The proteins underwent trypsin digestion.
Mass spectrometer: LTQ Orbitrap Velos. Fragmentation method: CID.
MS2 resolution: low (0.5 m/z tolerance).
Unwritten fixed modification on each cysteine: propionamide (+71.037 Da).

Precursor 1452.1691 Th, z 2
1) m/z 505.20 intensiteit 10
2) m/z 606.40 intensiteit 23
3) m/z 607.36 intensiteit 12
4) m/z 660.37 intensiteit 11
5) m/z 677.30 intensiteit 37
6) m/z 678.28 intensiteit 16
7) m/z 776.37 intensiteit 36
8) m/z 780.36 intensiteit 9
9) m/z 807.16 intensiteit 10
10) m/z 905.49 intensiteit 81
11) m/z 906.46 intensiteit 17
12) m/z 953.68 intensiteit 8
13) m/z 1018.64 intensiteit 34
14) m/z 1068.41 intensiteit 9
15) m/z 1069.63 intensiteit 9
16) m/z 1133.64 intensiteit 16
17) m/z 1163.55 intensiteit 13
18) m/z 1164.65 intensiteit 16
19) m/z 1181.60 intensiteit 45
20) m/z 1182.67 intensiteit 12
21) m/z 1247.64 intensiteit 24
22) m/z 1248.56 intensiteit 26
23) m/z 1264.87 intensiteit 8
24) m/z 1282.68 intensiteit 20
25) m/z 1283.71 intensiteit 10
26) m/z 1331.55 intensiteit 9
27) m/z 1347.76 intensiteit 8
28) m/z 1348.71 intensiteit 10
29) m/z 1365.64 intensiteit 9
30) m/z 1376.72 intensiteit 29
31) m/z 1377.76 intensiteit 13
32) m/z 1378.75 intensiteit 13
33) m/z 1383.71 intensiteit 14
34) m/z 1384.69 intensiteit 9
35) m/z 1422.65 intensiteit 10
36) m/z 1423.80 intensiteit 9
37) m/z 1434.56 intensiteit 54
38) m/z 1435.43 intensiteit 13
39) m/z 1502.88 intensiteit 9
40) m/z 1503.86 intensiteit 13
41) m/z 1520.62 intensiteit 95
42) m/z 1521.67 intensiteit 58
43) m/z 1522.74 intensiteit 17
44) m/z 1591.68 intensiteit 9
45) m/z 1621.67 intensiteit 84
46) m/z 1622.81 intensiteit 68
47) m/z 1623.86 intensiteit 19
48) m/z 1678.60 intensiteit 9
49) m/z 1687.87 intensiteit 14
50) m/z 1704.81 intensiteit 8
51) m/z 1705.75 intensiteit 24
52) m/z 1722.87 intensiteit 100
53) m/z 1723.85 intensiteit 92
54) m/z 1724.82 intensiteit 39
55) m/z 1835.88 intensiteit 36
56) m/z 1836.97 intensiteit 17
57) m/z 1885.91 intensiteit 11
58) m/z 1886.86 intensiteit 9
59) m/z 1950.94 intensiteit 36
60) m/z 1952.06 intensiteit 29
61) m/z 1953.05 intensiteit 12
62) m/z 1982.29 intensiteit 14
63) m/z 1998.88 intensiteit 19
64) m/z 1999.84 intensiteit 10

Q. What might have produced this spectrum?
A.
1. ASENLYFQDITTGSENDIEVATQMAR (prob. 99%)

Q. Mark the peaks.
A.
- 1722.87: y(16)
- 1520.62: y(14)
- 1723.85: y(16) M+1
- 1621.67: y(15)
- 905.49: y(8)
- 1622.81: y(15) M+1
- 1521.67: y(14) M+1
- 1181.60: b(10)
- 677.30: y(6)
- 1835.88: y(17)
- 776.37: y(7)
- 1950.94: y(18)
- 1018.64: y(9)
- 1952.06: y(18) M+1
- 1376.72: y(12)
- 1705.75: y(16)-17
- 1247.64: y(11)
- 606.40: y(5)
- 1282.68: b(11)
- 1998.88: b(18)
- 1836.97: y(17) M+1
- 906.46: y(8) M+1
- 1164.65: b(10)-17
- 1133.64: y(10)
- 1383.71: b(12)
- 1163.55: b(10)-18
- 1377.76: y(12) M+1
- 1182.67: b(10) M+1
- 1885.91: b(17)
- 660.37: b(6)-18 or y(6)-17
- 1283.71: b(11) M+1
- 505.20: y(4)
- 1422.65: b(13)-18
- 1999.84: b(18) M+1
- 1423.80: b(13)-18 M+1
- 1068.41: b(9)
- 1365.64: b(12)-18
- 1384.69: b(12) M+1
- 1886.86: b(17) M+1
- 1704.81: y(16)-18